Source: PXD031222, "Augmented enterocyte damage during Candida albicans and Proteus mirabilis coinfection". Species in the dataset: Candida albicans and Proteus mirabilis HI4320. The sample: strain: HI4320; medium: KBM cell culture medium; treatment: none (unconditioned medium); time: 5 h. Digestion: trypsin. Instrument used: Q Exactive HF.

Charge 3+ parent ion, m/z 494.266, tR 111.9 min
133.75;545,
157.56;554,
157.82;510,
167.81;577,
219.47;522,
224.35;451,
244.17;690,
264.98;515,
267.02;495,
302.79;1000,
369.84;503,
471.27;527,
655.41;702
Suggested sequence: HMLSDEILNLAPK (60%)
Fragment annotation:
mz,ion
244.17,y2 +PK
655.41,y6